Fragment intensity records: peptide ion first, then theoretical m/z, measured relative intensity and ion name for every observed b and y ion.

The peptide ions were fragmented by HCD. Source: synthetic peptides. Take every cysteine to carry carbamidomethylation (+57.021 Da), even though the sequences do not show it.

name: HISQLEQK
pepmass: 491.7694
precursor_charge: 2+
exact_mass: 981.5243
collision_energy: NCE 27
peakList:
  147.113: 1680  # y1
  251.150: 4863  # b2
  259.153: 140  # y4++
  275.171: 2352  # y2
  290.166: 280  # b5++
  338.182: 257  # b3
  354.687: 280  # b6++
  404.214: 654  # y3
  423.240: 108  # y7++
  466.241: 884  # b4
  517.298: 568  # y4
  579.325: 1946  # b5
  645.357: 577  # y5
  708.367: 4946  # b6
  732.389: 10000  # y6
  836.426: 1847  # b7
  845.473: 5259  # y7

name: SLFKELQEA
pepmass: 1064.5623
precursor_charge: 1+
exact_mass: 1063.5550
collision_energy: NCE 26
peakList:
  201.123: 923  # b2
  348.192: 1812  # b3
  476.287: 1621  # b4
  605.329: 9351  # b5
  717.378: 3372  # y6
  718.413: 10000  # b6
  846.472: 6782  # b7
  864.446: 3228  # y7
  975.515: 7427  # b8

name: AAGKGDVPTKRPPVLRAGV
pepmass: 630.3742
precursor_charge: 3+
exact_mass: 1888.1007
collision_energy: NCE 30
peakList:
  118.086: 85  # y1
  143.081: 587  # b2
  200.103: 156  # b3
  328.198: 577  # b4
  385.219: 249  # b5
  404.756: 164  # y8++
  482.806: 226  # y9++
  500.246: 1041  # b6
  541.309: 854  # b11++
  599.315: 634  # b7
  645.904: 4419  # y12++
  695.438: 5063  # y13++
  744.438: 162  # b15++
  752.952: 1345  # y14++
  781.462: 10000  # y15++
  808.504: 997  # y8
  845.510: 444  # y16++
  874.021: 1863  # y17++
  909.539: 261  # y18++

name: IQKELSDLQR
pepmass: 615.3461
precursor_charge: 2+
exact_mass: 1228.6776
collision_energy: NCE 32
peakList:
  175.119: 1680  # y1
  242.150: 4731  # b2
  416.262: 1821  # y3
  494.775: 5635  # y8++
  499.287: 1116  # b4
  531.289: 829  # y4
  558.804: 1735  # y9++
  618.321: 2808  # y5
  731.405: 4548  # y6
  860.447: 6050  # y7
  988.542: 10000  # y8

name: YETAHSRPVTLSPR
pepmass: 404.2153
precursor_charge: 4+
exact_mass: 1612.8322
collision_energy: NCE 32
peakList:
  136.589: 230  # y2++
  175.119: 3054  # y1
  180.106: 120  # y3++
  272.172: 4185  # y2
  293.113: 891  # b2
  301.632: 80  # b5++
  359.204: 4050  # y3
  381.524: 139  # b10+++
  383.888: 6948  # y10+++
  385.232: 353  # y7++
  394.161: 214  # b3
  407.567: 1458  # y11+++
  423.199: 320  # b7++
  441.249: 1417  # y12+++
  463.283: 938  # y8++
  471.725: 276  # b8++
  484.264: 952  # y13+++
  506.799: 10000  # y9++
  521.259: 632  # b9++
  571.783: 592  # b10++
  573.336: 2095  # y5
  575.328: 7007  # y10++
  610.847: 4949  # y11++
  628.325: 203  # b11++
  661.370: 1163  # y12++
  672.404: 356  # y6
  769.457: 1818  # y7
  845.390: 119  # b7